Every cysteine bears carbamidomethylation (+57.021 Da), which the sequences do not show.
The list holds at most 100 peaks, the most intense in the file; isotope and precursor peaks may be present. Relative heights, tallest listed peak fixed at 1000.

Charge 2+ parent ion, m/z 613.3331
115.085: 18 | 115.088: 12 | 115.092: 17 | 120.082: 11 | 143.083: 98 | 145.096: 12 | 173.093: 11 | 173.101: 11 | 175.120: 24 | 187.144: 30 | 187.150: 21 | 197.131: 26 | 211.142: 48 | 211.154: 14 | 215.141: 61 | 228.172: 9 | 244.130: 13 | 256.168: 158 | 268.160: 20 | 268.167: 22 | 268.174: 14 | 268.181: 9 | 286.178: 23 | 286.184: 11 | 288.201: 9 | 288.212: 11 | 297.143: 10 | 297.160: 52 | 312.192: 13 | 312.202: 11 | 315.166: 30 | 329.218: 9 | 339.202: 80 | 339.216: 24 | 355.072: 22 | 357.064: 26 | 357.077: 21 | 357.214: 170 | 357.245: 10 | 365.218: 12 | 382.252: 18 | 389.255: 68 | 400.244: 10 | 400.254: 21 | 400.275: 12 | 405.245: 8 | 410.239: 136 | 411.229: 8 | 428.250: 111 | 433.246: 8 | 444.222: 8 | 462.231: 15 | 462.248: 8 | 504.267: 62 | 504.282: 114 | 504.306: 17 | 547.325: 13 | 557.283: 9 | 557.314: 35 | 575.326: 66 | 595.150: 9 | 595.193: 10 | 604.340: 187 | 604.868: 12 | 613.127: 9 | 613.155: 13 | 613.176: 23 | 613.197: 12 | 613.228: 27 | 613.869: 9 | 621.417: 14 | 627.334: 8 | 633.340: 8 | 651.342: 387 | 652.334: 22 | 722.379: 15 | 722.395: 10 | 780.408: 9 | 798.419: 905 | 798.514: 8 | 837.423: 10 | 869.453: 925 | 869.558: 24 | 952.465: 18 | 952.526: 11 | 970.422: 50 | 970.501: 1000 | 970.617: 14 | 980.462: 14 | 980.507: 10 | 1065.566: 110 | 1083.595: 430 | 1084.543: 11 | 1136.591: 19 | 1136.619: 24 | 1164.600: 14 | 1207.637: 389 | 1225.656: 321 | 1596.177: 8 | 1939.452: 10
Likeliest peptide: AALTAFFDTLR
How sure: secure
PTMs: none | Theoretical neutral mass: 1224.6503 Da | Explained intensity: 75% | Bonds covered: 9 of 10 | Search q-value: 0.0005 | Observed mass: 1224.652 Da
Peak identities:
970.501,y8
869.453,y7
798.419,y6
1083.595,y9
651.342,y5
604.340,parent-H2O 2+
357.214,b4
256.168,b3
410.239,b5-H2O
504.282,y4
428.250,b5
1065.566,y9-H2O
143.083,b2
339.202,b4-H2O
389.255,y3
575.326,b6
215.141,int. LT
557.314,b6-H2O
187.144,int. LT-CO
197.131,int. LT-H2O
1136.619,y10-H2O
175.120,y1
286.178,int. ALT
268.167,int. ALT-H2O
547.325,a6
115.088,a2
173.093,int. TA
120.082,F immonium
837.423,b8
722.395,b7
288.201,y2
780.408,y6-H2O
228.172,a3
433.246,int. LTAF
633.340,y5-H2O

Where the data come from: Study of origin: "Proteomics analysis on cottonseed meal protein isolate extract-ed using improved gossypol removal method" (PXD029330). Sample source (organism): Gossypium hirsutum. Recorded for this sample: material: cottonseed meal protein isolate; treatment: gossypol removal (phosphoric acid in ethanol). Enzyme used for proteolysis: trypsin. The mass spectrometer used for acquisition was TripleTOF 6600.